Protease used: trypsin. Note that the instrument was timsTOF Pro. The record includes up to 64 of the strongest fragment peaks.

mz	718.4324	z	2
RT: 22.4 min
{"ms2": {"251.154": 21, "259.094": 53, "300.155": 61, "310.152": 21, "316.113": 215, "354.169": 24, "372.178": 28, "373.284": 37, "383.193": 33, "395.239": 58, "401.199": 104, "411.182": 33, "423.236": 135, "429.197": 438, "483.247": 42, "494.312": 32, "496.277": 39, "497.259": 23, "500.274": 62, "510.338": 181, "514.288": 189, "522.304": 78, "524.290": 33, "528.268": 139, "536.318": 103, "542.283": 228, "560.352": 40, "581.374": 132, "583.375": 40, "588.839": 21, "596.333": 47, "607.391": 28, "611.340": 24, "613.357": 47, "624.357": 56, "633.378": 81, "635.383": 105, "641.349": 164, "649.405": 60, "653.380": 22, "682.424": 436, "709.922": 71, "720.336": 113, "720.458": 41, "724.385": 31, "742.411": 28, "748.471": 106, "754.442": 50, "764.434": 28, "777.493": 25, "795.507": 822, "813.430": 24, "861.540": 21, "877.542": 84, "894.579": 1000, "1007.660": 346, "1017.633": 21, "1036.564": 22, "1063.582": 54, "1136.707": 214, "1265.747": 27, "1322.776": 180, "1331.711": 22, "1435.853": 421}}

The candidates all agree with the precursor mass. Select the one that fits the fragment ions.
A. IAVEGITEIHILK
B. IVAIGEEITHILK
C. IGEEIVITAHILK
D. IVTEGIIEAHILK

C. Match counts for b and y ions: 6 for A, 5 for B, 18 for C and 8 for D.

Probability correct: 99%
Fragment matches: int(EE) at 259.094, b3+ at 300.155, int(TAH) at 310.152, int(GEE) at 316.113, int(EEI-H2O) at 354.169, int(EEI) at 372.178, y3+ at 373.284, b4-H2O+ at 411.182, int(ITAH) at 423.236, b4+ at 429.197, y4+ at 510.338, a5+ at 514.288, b5+ at 542.283, y10-NH3++ at 560.352, y5+ at 581.374, b11++ at 588.839, a6+ at 613.357, y11++ at 633.378, b6+ at 641.349, y12-NH3++ at 653.380, y6+ at 682.424, parent-NH3++ at 709.922, b7+ at 754.442, y7-H2O+ at 777.493, y7+ at 795.507, y8-NH3+ at 877.542, y8+ at 894.579, y9+ at 1007.660, b10+ at 1063.582, y10+ at 1136.707, y11+ at 1265.747, y12+ at 1322.776, parent+ at 1435.853